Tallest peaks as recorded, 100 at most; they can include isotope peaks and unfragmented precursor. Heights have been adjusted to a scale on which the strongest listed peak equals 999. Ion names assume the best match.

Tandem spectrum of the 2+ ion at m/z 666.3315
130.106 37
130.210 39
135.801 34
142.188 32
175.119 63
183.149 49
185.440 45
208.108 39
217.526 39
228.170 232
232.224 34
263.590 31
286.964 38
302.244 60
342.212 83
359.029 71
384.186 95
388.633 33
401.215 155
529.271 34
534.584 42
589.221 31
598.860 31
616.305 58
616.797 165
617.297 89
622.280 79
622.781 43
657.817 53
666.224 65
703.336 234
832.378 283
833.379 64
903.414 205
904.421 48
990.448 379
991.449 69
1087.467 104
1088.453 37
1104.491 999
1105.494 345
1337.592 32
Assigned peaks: 175.119 -> y1 +R | 401.215 -> y3 +PE | 529.271 -> y4 +Q | 616.305 -> y5 +S | 703.336 -> y6 +S | 832.378 -> y7 +E | 903.414 -> y8 +A | 990.448 -> y9 +S | 1104.491 -> y10 +N | 616.797 -> y11^2+ +K | 228.170 -> b2 +VK | 342.212 -> b3 +N | 384.186 -> y3-17 | 1087.467 -> y10-17 | 657.817 -> parent-17^2+ | 617.297 -> y11^2+ M+1 | 833.379 -> y7 M+1 | 904.421 -> y8 M+1 | 991.449 -> y9 M+1 | 1105.494 -> y10 M+1
Call: VKNSAESSQPER (prob. 0.99)
Mods: none | Molecular formula: C53H90N18O22 | Error: +0.6 ppm | Explained intensity: 80% | From protein: Nucleolar protein 8 (Nol8, Q3UHX0) | Position in protein: 380-391 | Taxon: Mus musculus | Observed mass: 1330.648 Da | Stretches of unproven order: P10-E11

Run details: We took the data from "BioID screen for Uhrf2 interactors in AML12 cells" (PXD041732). The sample originates from Mus musculus. The sample: strain: AML12; material: hepatocyte cell line cells; genotype: doxycycline-inducible Uhrf2-BioID; treatment: doxycycline + MG-132; dose: doxycycline 10 ug/ml, MG-132 5 uM; medium: DMEM, 10% FBS, 1% penicillin/streptomycin, 50 uM biotin; extract: streptavidin pull-down of biotinylated proteins. Digestion was done with trypsin. The experiment used Q Exactive HF as its mass spectrometer.